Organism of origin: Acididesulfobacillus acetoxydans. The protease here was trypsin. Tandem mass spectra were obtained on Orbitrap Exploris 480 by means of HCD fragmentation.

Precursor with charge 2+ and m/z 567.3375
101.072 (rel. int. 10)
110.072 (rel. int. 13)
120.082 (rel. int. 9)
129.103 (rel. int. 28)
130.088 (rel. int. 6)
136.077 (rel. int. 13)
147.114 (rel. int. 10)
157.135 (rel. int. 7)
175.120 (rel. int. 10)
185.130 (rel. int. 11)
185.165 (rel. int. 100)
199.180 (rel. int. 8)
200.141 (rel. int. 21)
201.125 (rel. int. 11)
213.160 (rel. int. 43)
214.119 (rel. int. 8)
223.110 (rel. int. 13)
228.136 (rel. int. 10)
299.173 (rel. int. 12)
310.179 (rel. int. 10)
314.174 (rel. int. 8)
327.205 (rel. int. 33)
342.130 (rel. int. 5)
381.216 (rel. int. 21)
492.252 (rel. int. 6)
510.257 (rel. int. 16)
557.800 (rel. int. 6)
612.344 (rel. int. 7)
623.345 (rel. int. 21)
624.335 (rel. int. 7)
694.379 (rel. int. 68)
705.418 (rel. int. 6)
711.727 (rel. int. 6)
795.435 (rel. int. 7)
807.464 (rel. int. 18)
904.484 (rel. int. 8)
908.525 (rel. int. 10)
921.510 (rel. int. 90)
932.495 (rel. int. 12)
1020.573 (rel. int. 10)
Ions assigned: 147.114 y1; 310.179 y2; 381.216 y3; 510.257 y4; 623.345 y5; 694.379 y6; 807.464 y7; 921.510 y8; 1020.573 y9; 213.160 b2; 327.205 b3; 129.103 y1-H2O; 130.088 y1-NH3; 492.252 y4-H2O; 904.484 y8-NH3; 185.165 a2; 157.135 int. IA-CO; 185.130 int. IA; 200.141 int. NI-CO; 214.119 int. VN; 228.136 int. NI; 299.173 int. NIA; 314.174 int. AIE; 136.077 Y immonium
Potential peptides: {"LVNIAIEAYK": 0.99}
Modified residues: none
Elemental formula: C53H88N12O15
Precursor error: +9.9 ppm
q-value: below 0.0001
From protein: Carbon monoxide dehydrogenase (DEACI_1305, A0A8S0WZ83)
Protein positions: 399-408
Species: Acididesulfobacillus acetoxydans
Neutral mass: 1132.660 Da
Order not shown by the fragments: none